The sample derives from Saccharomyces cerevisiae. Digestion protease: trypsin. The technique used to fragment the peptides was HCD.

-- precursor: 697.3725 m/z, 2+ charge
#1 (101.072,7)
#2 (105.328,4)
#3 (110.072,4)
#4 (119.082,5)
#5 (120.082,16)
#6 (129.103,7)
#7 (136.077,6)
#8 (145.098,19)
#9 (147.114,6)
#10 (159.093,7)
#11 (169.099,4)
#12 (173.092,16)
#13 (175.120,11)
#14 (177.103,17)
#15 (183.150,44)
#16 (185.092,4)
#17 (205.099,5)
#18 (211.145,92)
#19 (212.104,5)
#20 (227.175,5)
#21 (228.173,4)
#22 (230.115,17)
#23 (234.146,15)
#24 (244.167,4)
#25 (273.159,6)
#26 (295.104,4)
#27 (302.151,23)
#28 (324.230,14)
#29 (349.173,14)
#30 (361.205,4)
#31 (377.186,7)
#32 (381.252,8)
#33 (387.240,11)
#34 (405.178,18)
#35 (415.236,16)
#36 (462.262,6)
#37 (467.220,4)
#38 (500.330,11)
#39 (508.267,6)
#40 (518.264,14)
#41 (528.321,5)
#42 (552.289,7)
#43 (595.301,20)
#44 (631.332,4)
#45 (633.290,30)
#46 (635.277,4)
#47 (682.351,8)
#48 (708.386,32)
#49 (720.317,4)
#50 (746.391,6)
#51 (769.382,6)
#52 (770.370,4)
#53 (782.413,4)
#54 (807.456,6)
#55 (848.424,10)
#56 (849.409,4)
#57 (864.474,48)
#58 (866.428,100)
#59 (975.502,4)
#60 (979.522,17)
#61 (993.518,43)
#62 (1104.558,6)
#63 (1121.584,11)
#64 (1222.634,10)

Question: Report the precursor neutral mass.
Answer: It comes to 1392.730 Da, via (m/z − 1.00728) × 2.

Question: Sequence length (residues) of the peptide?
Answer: Residue count: 13.

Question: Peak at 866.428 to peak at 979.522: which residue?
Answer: They sit 113.094 apart, and that matches leucine or isoleucine (L/I) (residue mass 113.084).

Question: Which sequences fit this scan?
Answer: GFPLIPSGYIN(deam)SK
Match confidence: firm
Other contenders: -

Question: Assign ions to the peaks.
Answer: 120.08: immonium F, 129.10: y1-H2O+, 136.08: immonium Y, 147.11: y1+, 177.10: a2+, 205.10: b2+, 234.15: y2+, 302.15: b3+, 324.23: internal PLI, 349.17: y3+, 387.24: a4+, 405.18: internal PSGY, 415.24: b4+, 462.26: y4+, 500.33: a5+, 518.26: internal PSGYI, 528.32: b5+, 633.29: internal PSGYIN(deam), 682.35: y6+, 769.38: y7+, 848.42: y8-H2O+, 849.41: y8-NH3+, 866.43: y8+, 979.52: y9+